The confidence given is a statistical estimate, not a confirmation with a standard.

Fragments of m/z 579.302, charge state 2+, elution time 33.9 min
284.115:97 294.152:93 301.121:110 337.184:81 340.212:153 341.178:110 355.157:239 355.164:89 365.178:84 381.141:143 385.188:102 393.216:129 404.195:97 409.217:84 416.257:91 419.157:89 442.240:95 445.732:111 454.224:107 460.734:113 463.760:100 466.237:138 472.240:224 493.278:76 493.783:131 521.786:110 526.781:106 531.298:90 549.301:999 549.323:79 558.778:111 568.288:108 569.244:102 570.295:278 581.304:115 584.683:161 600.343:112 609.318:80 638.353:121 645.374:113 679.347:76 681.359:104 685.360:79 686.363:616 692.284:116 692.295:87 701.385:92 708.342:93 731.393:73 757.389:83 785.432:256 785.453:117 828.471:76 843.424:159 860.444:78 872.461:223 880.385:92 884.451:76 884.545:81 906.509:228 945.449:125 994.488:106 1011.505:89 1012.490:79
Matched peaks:
m/z 549.30: y5
m/z 686.36: y6
m/z 785.43: y7
m/z 393.22: y7^2
m/z 872.46: y8
m/z 493.28: y9^2
m/z 521.79: y10^2
m/z 472.24: b5
m/z 1011.51: b10
m/z 531.30: y5-H2O
m/z 355.16: b4-H2O
m/z 454.22: b5-H2O
m/z 570.30: parent-H2O^2
Possible peptides:
1. DGLSVHPFSAK (confident)
PTMs: none
Elemental formula: C52H80N14O16
Monoisotopic mass: 1156.5877 Da
Share of listed intensity explained: 37%
Measured neutral mass: 1156.589 Da
Residues the ladder does not order: P7-A10

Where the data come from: This one is from Candidatus Lokiarchaeum ossiferum. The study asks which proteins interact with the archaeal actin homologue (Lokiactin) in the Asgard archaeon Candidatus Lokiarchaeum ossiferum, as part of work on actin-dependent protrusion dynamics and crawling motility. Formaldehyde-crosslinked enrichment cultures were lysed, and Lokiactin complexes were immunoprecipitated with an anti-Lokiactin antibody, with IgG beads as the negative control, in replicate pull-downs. Sample conditions: material: formaldehyde-crosslinked cell lysate; treatment: IgG beads (control); extract: immunoprecipitation, on-bead digest. Peptides were produced with trypsin as the protease. What were the spectra measured on? timsTOF HT.